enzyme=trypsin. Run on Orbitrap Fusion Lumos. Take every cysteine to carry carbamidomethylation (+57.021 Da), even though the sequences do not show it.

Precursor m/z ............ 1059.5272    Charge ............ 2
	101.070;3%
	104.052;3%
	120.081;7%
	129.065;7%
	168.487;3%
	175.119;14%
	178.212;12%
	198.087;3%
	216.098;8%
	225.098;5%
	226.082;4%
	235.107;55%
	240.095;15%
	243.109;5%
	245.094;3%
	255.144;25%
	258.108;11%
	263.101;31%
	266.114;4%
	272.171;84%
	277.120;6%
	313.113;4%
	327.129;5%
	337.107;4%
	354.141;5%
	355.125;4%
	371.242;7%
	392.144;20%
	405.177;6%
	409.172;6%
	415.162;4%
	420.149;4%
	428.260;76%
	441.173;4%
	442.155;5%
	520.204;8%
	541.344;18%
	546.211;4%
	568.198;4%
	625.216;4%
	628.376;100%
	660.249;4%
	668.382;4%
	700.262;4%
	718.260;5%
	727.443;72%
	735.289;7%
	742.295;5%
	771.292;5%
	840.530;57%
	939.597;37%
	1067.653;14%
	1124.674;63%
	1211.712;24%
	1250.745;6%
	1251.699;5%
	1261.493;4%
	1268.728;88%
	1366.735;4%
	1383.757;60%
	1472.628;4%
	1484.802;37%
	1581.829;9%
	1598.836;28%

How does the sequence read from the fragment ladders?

Taking the precursor at m/z 1059.5272 with its charge of 2+, we get a neutral mass of 2117.040 Da.

The y-ion series, read from the C-terminus, with a start of 19.018 (water plus a proton):
y1 175.119: +156.101 = R
y2 272.171: +97.052 = P
y3 371.242: +99.071 = V
y4 428.260: +57.018 = G
y5 541.344: +113.084 = L/I
y6 628.376: +87.032 = S
y7 727.443: +99.067 = V
y8 840.530: +113.087 = L/I
y9 939.597: +99.067 = V
y10 1067.653: +128.056 = Q
y11 1124.674: +57.021 = G
y12 1211.712: +87.038 = S
y13 1268.728: +57.016 = G
y14 1383.757: +115.029 = D
y15 1484.802: +101.045 = T
y16 1598.836: +114.034 = N
What is left from the last y ion to MH+: 519.21 = a stretch of undetermined residues

With a proton (1.007) as the starting point, the b ladder from the N-terminus reads:
b2 263.101: +262.094 = a gap that could be D + F, or M + M
b3 392.144: +129.043 = E
b4 520.204: +128.060 = Q
b6 735.289: +215.085 = a gap that could be N + T, or Q + S

These singly charged ions give only part of the sequence: [gap 262.094]EQNTDGSGQVLVSLGVPR. L stands for leucine or isoleucine, which have the same mass.

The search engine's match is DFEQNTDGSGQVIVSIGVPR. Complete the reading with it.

DF accounts for the 262.094 gap (calc. 262.095).
The whole peptide comes to 2117.039 Da, against 2117.040 measured.

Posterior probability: 99%
Assigned peaks:
y1 175.119
y2 272.171
y3 371.242
y4 428.260
y5 541.344
y6 628.376
y7 727.443
y8 840.530
y9 939.597
y10 1067.653
y11 1124.674
y12 1211.712
y13 1268.728
y14 1383.757
y15 1484.802
y16 1598.836
b2 263.101
b3 392.144
b4 520.204
b6 735.289
y2-NH3 255.144
y13-NH3 1251.699
y14-NH3 1366.735
y16-NH3 1581.829
b2-H2O 245.094
b6-NH3 718.260
b12-NH3 1261.493
a2 235.107
internal-NT-H2O 198.087
internal-NT 216.098
internal-EQ-H2O 240.095
internal-QN 243.109
internal-EQ 258.108
internal-FE 277.120
internal-FEQ 405.177
imm. Q 101.070
imm. F 120.081